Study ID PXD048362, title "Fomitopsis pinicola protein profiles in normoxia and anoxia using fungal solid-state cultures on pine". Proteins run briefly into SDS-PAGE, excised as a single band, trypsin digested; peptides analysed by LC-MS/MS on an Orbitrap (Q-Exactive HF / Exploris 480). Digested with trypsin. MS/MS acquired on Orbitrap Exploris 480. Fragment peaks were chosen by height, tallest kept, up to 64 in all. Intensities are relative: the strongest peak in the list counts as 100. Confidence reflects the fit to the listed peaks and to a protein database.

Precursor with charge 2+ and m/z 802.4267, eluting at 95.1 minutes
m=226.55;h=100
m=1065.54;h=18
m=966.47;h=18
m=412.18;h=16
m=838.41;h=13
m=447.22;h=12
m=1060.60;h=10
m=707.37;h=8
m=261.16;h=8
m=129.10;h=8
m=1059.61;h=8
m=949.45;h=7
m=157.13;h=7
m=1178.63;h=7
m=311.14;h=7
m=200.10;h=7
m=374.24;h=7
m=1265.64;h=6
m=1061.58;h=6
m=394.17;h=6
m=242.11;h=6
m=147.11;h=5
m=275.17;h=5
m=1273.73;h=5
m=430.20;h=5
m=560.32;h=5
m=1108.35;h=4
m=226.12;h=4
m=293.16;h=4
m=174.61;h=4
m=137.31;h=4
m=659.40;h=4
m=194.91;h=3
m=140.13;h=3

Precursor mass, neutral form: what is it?
Applying (m/z − 1.00728) × 2 yields 1602.839 Da.

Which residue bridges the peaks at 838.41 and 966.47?
The distance between the peaks is 128.06, which fits the residue mass of glutamine (Q), 128.06.

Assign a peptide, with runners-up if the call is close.
* LAGPSLVQMFIGDGAK, probability 0.99

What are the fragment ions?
[(129.10, "y1-H2O"), (147.11, "y1"), (157.13, "a2"), (226.12, "AGP internal"), (242.11, "GPS internal"), (275.17, "y3"), (430.20, "y5-NH3"), (447.22, "y5"), (707.37, "y7"), (838.41, "y8"), (949.45, "y9-NH3"), (966.47, "y9"), (1065.54, "y10"), (1178.63, "y11"), (1265.64, "y12")]

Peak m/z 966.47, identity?
The ion observed at m/z 966.47 is y9. It represents the last 9 residues (QMFIGDGAK), charge 1+.

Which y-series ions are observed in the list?
y1, y3, y5, y7, y8, y9, y10, y11 and y12.